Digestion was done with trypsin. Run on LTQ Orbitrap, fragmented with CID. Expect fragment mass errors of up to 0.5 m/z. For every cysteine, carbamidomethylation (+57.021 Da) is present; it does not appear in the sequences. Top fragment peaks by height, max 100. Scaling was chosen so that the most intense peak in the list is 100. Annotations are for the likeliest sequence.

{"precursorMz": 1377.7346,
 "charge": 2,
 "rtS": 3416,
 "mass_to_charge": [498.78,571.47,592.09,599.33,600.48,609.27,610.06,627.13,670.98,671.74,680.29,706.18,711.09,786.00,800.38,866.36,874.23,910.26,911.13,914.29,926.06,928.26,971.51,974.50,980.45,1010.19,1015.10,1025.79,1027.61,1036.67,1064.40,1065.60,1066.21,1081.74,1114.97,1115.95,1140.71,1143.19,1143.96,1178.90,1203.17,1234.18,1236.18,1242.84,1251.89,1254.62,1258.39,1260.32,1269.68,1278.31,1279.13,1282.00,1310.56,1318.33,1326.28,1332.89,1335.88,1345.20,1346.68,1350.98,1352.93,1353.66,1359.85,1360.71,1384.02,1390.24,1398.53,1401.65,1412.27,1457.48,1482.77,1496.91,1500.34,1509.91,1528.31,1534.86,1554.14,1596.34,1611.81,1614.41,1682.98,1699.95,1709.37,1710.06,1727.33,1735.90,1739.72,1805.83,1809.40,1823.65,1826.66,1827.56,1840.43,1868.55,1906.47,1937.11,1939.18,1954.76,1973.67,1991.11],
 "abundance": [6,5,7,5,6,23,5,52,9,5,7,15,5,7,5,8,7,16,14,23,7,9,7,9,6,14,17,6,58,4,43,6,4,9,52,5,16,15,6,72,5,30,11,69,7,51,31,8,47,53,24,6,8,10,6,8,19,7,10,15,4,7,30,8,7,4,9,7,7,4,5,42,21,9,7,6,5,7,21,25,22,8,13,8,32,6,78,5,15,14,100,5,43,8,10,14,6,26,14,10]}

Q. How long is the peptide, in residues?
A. It has 27 residues.

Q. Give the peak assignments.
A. 670.98 (y(7)) | 800.38 (y(8)) | 914.29 (y(9)) | 1027.61 (y(10)) | 1140.71 (y(11)) | 1254.62 (y(12)) | 1496.91 (y(14)) | 1611.81 (y(15)) | 1739.72 (y(17)) | 1826.66 (y(18)) | 1973.67 (y(19)) | 1064.40 (y(21)^2) | 1114.97 (y(22)^2) | 1178.90 (y(23)^2) | 1242.84 (y(24)^2) | 1278.31 (y(25)^2) | 627.13 (b(6)) | 928.26 (b(9)) | 1015.10 (b(10)) | 1143.19 (b(12)) | 1258.39 (b(13)) | 1500.34 (b(15)) | 1614.41 (b(16)) | 1954.76 (b(19)) | 1234.18 (y(24)-H2O^2) | 1269.68 (y(25)-H2O^2) | 609.27 (b(6)-H2O) | 706.18 (b(7)-H2O) | 910.26 (b(9)-H2O) | 1353.66 (b(14)-H2O) | 1823.65 (b(18)-NH3) | 599.33 (a(6)) | 1827.56 (y(18) 13C)

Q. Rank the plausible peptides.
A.
  VVAQQTPGFSGADLENLLNEAALVAAR	99%

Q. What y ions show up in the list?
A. y7, y8, y9, y10, y11, y12, y14, y15, y17, y18, y19, y21, y22, y23, y24 and y25.